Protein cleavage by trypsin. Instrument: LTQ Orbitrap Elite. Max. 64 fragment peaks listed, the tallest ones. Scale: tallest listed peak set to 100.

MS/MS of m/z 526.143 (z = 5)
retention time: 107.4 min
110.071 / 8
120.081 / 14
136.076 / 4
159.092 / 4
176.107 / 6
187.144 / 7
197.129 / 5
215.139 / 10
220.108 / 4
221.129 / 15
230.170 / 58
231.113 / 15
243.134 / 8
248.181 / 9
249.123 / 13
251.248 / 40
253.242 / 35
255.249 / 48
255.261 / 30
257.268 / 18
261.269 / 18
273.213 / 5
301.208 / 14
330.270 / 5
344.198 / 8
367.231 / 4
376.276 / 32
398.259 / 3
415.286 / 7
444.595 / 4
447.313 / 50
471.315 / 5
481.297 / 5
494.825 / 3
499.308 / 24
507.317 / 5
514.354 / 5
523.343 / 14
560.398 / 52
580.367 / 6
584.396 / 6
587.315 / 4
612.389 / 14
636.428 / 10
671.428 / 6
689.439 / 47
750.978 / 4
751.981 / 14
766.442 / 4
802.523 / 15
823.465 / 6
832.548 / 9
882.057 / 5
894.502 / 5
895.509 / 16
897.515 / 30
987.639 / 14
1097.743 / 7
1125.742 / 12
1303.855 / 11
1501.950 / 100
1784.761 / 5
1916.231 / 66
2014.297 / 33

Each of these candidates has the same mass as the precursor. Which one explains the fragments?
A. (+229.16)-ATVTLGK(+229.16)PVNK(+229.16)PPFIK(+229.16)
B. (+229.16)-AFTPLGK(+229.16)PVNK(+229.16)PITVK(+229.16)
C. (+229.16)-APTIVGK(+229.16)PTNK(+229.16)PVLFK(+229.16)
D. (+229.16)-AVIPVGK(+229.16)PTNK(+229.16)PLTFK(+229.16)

Answer C: (+229.16)-APTIVGK(+229.16)PTNK(+229.16)PVLFK(+229.16). Matched b and y fragment ions: 3 for A, 2 for B, 12 for C and 3 for D.

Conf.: 0.99
Labelled peaks: 376.28: y1, 523.34: y2, 636.43: y3, 832.55: y5, 1303.86: y7, 1501.95: y9, 1916.23: y11, 301.21: b1, 398.26: b2, 499.31: b3, 612.39: b4, 1125.74: b7, 481.30: b3-H2O, 273.21: a1, 471.32: a3, 584.40: a4, 1097.74: a7, 514.35: int VGK(+229.16), 120.08: imm. F, 230.17: tag ion